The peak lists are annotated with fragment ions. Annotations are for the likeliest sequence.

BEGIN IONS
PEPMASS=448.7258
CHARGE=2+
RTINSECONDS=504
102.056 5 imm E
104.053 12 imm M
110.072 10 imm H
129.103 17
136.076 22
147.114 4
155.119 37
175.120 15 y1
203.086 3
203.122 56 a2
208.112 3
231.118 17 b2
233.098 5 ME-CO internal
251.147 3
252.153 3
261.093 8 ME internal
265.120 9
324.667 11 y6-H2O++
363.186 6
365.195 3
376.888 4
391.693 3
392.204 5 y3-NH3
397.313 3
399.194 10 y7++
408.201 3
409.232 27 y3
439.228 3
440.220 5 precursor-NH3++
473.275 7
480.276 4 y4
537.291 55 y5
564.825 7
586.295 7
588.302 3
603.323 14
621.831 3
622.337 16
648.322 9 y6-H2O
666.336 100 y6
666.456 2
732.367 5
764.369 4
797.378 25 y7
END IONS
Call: VMEGAPHR
Estimated confidence: high
Modifications: none | Calculated monoisotopic mass: 895.4334 Da | Mass error: +4.0 ppm | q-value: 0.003 | Measured neutral mass: 895.437 Da | Termini: one end was not made by the enzyme

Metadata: The biological source of the sample is Desulfofundulus sp. TPOSR. Experimental condition: strain: TPOSR (DSM 110707); genome: GCF_011393055.1; material: cells; time: mid-exponential phase. Enzyme: trypsin. The peptide ions were fragmented by HCD; the mass spectrometer was Orbitrap Exploris 480.